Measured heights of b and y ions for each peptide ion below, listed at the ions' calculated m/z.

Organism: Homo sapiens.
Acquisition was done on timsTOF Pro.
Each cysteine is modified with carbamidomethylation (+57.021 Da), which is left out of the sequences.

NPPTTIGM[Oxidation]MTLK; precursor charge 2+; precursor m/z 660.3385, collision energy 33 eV
260.197	50.9 [y2]
309.156	66.7 [b3]
361.245	40.7 [y3]
492.285	90.7 [y4]
639.320	61.1 [y5]
696.342	100.0 [y6]
809.426	66.7 [y7]
910.474	54.6 [y8]
1011.521	48.1 [y9]
1108.574	62.1 [y10]

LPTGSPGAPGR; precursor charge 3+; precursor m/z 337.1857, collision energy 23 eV
277.656	100.0 [y6²⁺]
312.192	89.9 [b3]
400.206	58.6 [y9²⁺]
554.305	84.9 [y6]
641.337	47.5 [y7]
778.409	86.9 [b9]

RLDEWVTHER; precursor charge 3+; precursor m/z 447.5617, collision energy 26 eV
221.114	90.1 [y3²⁺]
304.162	60.5 [y2]
350.674	70.4 [b5²⁺]
385.219	52.5 [b3]
441.220	39.5 [y3]
450.732	98.1 [b7²⁺]
514.262	100.0 [b4]
542.268	47.5 [y4]
641.337	57.4 [y5]
700.341	98.8 [b5]
799.410	35.8 [b6]
827.416	21.0 [y6]

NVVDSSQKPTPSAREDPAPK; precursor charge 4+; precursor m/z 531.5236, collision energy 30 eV
244.166	54.5 [y2]
315.203	48.5 [y3]
412.255	83.0 [y4]
429.719	72.7 [b8²⁺]
534.278	100.0 [y10²⁺]
584.801	75.8 [y11²⁺]
633.328	54.0 [y12²⁺]
656.331	53.3 [b13²⁺]
697.375	71.5 [y13²⁺]
761.405	54.5 [y14²⁺]
804.921	53.3 [y15²⁺]
856.416	19.4 [b16²⁺]
858.432	32.1 [b8]
905.950	54.5 [y17²⁺]
1067.548	70.3 [y10]

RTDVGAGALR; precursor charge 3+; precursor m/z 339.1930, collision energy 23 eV
288.203	100.0 [y2]
373.183	72.5 [b3]
416.262	48.8 [y4]
472.251	33.1 [b4]
487.299	44.9 [y5]
529.273	57.5 [b5]
544.320	66.2 [y6]

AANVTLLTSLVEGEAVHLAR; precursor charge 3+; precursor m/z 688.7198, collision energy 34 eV
246.156	31.4 [y2]
257.124	34.1 [b3]
356.193	38.4 [b4]
398.227	7.9 [y7²⁺]
491.259	24.0 [y9²⁺]
496.299	8.7 [y4]
540.793	48.9 [y10²⁺]
595.367	41.9 [y5]
640.852	26.6 [y12²⁺]
666.405	34.1 [y6]
683.409	54.2 [b7]
691.375	40.6 [y13²⁺]
747.917	45.4 [y14²⁺]
784.456	25.3 [b8]
795.447	35.4 [y7]
804.459	24.9 [y15²⁺]
852.469	26.2 [y8]
853.460	33.6 [b17²⁺]
854.983	65.9 [y16²⁺]
981.511	100.0 [y9]
1080.580	18.8 [y10]
1193.664	19.7 [y11]
1280.696	8.7 [y12]
1381.743	17.9 [y13]

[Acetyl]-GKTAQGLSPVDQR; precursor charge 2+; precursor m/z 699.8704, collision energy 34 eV
329.182	73.5 [b3]
400.219	52.9 [b4]
418.204	66.1 [y3]
528.278	96.7 [b5]
614.326	56.2 [y5]
871.463	45.5 [y8]
999.522	62.0 [y9]
1070.559	19.0 [y10]
1096.563	39.7 [b11]
1171.607	100.0 [y11]